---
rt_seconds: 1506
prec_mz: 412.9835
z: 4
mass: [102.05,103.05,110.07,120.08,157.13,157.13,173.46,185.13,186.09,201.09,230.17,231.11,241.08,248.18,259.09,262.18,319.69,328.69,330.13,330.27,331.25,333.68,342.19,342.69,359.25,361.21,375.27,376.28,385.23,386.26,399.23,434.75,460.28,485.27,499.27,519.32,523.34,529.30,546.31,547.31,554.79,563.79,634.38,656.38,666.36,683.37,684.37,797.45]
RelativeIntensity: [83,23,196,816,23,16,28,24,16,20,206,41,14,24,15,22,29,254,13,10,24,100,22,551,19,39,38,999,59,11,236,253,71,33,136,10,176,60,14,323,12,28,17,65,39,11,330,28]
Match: [TMT6plex]-MVSHLAEEFK[TMT6plex] (almost certain, 99%)
Modified residues: a TMT 6/10/11-plex tag on the N-terminus and a TMT 6/10/11-plex tag on K10; Theoretical neutral mass: 1647.9060 Da; Explained intensity: 88%; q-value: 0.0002; Protein match: Heat shock-related 70 kDa protein 2 (HSPA2, P54652); Protein positions: 240-249; Organism: Homo sapiens
Explained peaks: 102.05: E immonium; 110.07: H immonium; 120.08: F immonium; 157.13: internal-LA-CO; 185.13: internal-LA; 201.09: internal-AE; 230.17: intact tag; 241.08: internal-EE-H2O; 259.09: internal-EE; 262.18: y2^2; 330.13: internal-AEE; 333.68: b4-H2O^2; 342.69: b4^2; 359.25: y1-NH3; 361.21: b1; 376.28: y1; 399.23: b5^2; 434.75: b6^2; 460.28: b2; 499.27: b7^2; 519.32: a3; 523.34: y2; 529.30: b3-H2O; 547.31: b3; 554.79: b8-H2O^2; 563.79: b8^2; 634.38: y3-H2O; 656.38: a4; 666.36: b4-H2O; 684.37: b4; 797.45: b5

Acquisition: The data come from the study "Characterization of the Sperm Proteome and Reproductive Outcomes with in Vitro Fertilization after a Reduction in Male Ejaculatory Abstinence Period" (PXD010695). The sample material stems from Homo sapiens. Peptides were generated by digestion with trypsin. Spectra were recorded on Orbitrap Fusion using HCD fragmentation.